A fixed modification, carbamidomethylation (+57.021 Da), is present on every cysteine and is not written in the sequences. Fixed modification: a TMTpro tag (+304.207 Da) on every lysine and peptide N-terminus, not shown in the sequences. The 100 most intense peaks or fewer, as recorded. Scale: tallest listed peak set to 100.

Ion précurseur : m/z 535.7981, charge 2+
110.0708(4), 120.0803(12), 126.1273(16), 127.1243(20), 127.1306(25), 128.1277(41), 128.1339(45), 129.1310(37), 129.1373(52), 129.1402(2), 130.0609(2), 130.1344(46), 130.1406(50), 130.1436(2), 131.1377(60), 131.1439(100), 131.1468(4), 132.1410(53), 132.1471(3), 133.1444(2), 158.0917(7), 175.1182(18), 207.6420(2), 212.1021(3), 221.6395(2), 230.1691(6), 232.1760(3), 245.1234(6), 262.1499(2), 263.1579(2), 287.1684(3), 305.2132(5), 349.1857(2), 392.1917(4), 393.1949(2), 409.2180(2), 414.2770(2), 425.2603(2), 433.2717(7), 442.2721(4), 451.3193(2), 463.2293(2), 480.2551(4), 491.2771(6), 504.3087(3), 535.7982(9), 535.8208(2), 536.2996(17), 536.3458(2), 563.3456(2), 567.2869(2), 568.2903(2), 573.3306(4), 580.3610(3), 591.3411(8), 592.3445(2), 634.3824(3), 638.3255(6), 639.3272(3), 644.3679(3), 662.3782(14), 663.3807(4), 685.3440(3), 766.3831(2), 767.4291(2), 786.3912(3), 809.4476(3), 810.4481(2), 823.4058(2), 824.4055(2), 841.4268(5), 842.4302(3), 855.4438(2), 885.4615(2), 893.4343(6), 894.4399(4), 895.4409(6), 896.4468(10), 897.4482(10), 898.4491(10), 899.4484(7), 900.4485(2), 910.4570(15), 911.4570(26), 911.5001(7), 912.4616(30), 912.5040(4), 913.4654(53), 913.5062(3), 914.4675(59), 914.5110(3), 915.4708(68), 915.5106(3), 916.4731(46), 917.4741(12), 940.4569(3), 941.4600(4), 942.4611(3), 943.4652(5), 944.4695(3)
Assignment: QASAFSR, 99%
PTMs: only the fixed ones | Elemental formula: C40[13C]7H76N12[15N]2O14 | Theoretical neutral mass: 1069.5841 Da | Precursor mass error: -2.3 ppm | Intensity explained: 58% | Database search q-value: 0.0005 | Protein: Transforming growth factor-beta-induced protein ig-h3 (TGFBI, Q15582) | Position in protein: 656-662 | Organism: Homo sapiens
Fragment matches: imm. F = 120.0803, reporter = 126.1273, reporter = 127.1243, reporter = 127.1306, reporter = 128.1277, reporter = 128.1339, reporter = 129.1310, reporter = 129.1373, reporter = 129.1402, reporter = 130.1344, reporter = 130.1406, reporter = 130.1436, reporter = 131.1377, reporter = 131.1439, reporter = 131.1468, reporter = 132.1410, reporter = 132.1471, reporter = 133.1444, y1-NH3 = 158.0917, y1 = 175.1182, y2-NH3 = 245.1234, y2 = 262.1499, whole tag = 305.2132, y3-NH3 = 392.1917, y3-NH3 iso1 = 393.1949, y3 = 409.2180, b1 = 433.2717, y4-NH3 = 463.2293, y4 = 480.2551, b2 = 504.3087, p(2+) = 535.7982, a3 = 563.3456, y5 = 567.2869, b3-H2O = 573.3306, b3 = 591.3411, b3 iso1 = 592.3445, a4 = 634.3824, y6 = 638.3255, y6 iso1 = 639.3272, b4-H2O = 644.3679, b4 = 662.3782, b4 iso1 = 663.3807, b5 = 809.4476, b5 iso1 = 810.4481

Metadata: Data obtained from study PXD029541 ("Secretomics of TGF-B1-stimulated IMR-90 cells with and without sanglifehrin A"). Sample origin: Homo sapiens. Proteins were subjected to digestion with trypsin.